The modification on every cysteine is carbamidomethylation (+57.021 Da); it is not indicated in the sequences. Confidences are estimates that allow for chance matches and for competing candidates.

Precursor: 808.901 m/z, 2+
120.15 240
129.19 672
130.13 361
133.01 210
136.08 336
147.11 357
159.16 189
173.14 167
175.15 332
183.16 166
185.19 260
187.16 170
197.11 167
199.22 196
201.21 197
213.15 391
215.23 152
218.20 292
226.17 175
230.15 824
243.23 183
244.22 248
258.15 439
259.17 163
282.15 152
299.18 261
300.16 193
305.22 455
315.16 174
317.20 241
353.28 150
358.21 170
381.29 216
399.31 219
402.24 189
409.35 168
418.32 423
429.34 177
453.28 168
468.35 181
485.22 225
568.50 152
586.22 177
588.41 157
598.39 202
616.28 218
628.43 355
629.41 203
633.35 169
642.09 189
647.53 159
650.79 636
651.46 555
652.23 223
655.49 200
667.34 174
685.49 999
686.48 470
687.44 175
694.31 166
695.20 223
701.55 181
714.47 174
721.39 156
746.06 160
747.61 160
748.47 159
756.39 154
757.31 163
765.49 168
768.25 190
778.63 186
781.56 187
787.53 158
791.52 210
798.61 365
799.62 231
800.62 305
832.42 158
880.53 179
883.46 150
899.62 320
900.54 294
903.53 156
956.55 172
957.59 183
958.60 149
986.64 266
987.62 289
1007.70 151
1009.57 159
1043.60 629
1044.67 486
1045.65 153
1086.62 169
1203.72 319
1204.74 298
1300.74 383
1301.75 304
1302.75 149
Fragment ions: 685.49 y7+, 230.15 b2+, 129.19 y1-H2O+, 650.79 y13++, 1043.60 y11+, 1044.67 y11+ M+1, 686.48 y7+ M+1, 305.22 y3+, 418.32 y4+, 213.15 b2-NH3+, 1300.74 y13+, 798.61 y8+, 147.11 y1+, 628.43 y6+, 899.62 y9+, 1203.72 y12+, 1301.75 y13+ M+1, 1204.74 y12+ M+1, 218.20 y2+, 986.64 y10+, 299.18 b3-H2O+, 317.20 b3+, 799.62 y8+ M+1, 201.21 y2-NH3+, 781.56 y8-NH3+, 1086.62 b11+
Candidate: NDSPCGSTIGPILSAK, 99%
PTMs: only the fixed ones | Formula: C67H113N19O25S | Explained intensity: 42% | Bond coverage: 14 of 15 | Neutral mass: 1615.787 Da | Order not shown by the fragments: N1-D2

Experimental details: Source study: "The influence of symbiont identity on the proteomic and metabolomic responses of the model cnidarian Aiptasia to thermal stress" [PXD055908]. The material is from Exaiptasia diaphana. Protease for the digest: trypsin. Precursors were fragmented using HCD; instrument: Orbitrap Fusion Lumos. Low-resolution MS/MS; allow 0.5 m/z on fragment masses.